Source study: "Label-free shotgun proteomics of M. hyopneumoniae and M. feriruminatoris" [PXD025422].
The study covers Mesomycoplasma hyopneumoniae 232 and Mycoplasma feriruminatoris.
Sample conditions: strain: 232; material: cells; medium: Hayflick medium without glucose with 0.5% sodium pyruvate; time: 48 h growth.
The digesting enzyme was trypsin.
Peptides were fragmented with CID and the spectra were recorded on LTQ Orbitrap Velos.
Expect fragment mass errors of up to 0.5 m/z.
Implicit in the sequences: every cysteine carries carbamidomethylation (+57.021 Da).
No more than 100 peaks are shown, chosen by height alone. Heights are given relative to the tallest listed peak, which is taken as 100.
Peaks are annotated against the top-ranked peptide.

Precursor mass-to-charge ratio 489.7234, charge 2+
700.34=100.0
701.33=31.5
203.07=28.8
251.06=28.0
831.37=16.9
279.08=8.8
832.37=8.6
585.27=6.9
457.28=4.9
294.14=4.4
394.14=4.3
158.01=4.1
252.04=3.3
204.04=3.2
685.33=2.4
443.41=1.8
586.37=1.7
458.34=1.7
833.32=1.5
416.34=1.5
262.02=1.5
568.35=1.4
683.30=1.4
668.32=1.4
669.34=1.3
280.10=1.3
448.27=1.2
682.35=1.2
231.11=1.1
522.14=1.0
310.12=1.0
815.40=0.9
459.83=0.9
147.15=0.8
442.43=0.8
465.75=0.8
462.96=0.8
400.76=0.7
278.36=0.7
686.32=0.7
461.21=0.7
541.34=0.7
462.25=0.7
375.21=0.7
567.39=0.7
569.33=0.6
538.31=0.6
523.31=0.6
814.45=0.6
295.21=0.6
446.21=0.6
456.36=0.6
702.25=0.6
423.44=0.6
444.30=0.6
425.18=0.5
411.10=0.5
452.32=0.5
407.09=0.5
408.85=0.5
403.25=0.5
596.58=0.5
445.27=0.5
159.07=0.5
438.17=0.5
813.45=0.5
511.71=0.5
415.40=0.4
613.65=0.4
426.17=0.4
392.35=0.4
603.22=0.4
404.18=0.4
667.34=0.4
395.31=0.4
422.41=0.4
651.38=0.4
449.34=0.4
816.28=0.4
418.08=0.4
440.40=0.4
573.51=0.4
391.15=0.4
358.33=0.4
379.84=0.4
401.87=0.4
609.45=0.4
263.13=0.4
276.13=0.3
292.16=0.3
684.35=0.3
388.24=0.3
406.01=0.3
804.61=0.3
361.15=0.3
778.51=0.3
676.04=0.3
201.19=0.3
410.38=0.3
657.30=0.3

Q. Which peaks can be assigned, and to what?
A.
a2+: 251.06
b2+: 279.08
y2+: 294.14
b3+: 394.14
b3+ isotope: 395.31
y3+: 457.28
y3+ isotope: 458.34
y4+: 585.27
y4+ isotope: 586.37
b5+: 685.33
b5+ isotope: 686.32
y5+: 700.34
y5+ isotope: 701.33
y6+: 831.37
b6+: 832.37
b6+ isotope: 833.32

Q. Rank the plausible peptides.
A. FMDQYFK (firm)